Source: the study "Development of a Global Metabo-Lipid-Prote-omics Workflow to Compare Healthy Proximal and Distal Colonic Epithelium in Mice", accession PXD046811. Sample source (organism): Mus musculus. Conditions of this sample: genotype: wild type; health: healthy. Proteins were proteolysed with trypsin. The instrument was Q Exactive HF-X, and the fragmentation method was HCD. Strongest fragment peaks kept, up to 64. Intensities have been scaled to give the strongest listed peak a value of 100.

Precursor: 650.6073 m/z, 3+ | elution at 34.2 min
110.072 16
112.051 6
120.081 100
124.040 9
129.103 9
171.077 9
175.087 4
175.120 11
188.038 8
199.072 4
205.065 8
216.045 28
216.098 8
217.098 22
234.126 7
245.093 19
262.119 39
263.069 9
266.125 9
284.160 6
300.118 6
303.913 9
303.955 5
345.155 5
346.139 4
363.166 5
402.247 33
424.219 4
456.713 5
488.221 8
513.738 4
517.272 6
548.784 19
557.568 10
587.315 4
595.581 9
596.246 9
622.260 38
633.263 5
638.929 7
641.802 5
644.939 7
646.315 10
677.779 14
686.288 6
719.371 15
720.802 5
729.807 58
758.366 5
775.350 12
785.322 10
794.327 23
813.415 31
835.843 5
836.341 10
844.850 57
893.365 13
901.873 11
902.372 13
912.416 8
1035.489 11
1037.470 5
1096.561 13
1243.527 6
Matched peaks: Imm-F = 120.081 | y(13)++ = 729.807 | y(15)++ = 844.850 | b(2) = 262.119 | y(11)++ = 622.260 | y(4) = 402.247 | y(14)++ = 794.327 | b(2)-NH3 = 245.093 | Imm-H = 110.072 | y(12)-NH3++ = 677.779 | y(16)++ M+1 = 902.372 | y(16)-NH3++ = 893.365 | y(7) = 775.350 | y(1) = 175.120 | y(16)++ = 901.873 | y(14)-H2O++ = 785.322 | y(15)-NH3++ = 836.341 | y(6) = 646.315 | y(8) = 912.416 | internal-NT = 216.098 | p-NH3+++ = 644.939 | a(2) = 234.126 | y(5) = 517.272 | y(12)++ = 686.288 | y(15)-H2O++ = 835.843 | b(3)-H2O = 345.155 | y(13)-H2O++ = 720.802 | b(3) = 363.166 | y(8)++ = 456.713 | b(3)-NH3 = 346.139 | y(9)++ = 513.738
Top candidate: FNTESQGC(cam)NHEEDAGVR
Probability correct: 99%
Mods: carbamidomethylation on C8
Formula: C77H116N26O32S
Error: +1.6 ppm
Intensity explained: 64%
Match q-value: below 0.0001
From protein: Lysyl oxidase homolog 2 (Loxl2, P58022)
Organism: Mus musculus
Neutral mass: 1948.800 Da
Order taken from the database: G7-C8, A14-V16